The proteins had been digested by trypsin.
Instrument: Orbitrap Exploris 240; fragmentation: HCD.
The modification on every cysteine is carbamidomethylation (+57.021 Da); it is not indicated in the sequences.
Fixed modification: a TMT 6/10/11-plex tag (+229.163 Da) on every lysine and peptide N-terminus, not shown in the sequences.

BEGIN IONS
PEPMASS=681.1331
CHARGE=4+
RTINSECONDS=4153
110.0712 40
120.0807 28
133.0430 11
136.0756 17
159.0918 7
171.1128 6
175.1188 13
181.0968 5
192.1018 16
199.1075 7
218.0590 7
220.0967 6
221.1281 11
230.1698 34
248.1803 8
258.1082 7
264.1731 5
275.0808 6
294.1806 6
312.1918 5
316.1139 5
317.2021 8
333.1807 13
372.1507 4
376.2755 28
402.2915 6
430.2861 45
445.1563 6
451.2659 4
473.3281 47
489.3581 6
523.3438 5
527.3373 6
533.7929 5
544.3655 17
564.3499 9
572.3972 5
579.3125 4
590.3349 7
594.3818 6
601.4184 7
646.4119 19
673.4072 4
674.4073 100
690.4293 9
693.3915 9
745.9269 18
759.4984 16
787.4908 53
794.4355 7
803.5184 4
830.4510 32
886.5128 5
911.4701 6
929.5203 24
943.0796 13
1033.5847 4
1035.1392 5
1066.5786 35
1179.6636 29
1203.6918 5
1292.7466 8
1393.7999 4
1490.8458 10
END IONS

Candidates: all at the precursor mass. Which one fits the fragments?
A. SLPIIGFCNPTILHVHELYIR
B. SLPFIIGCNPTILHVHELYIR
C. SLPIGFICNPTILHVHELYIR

SLPFIIGCNPTILHVHELYIR, option B.

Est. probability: 0.99
Assigned peaks: 110.0712: imm(H), 120.0807: imm(F), 133.0430: imm(C(cam)), 136.0756: imm(Y), 171.1128: internal IG, 175.1188: y1, 181.0968: internal PT-H2O, 199.1075: internal PT, 218.0590: internal GC, 230.1698: whole tag, 275.0808: internal CN, 294.1806: internal PTI-H2O, 312.1918: internal PTI, 317.2021: b1, 402.2915: a2, 430.2861: b2, 451.2659: y3, 527.3373: b3, 533.7929: y8^2+, 564.3499: y4, 590.3349: y9^2+, 646.4119: a4, 674.4073: b4, 693.3915: y5, 745.9269: y12^2+, 759.4984: a5, 787.4908: b5, 794.4355: y13-NH3^2+, 830.4510: y6, 911.4701: y15^2+, 929.5203: y7, 1066.5786: y8, 1179.6636: y9, 1292.7466: y10, 1393.7999: y11, 1490.8458: y12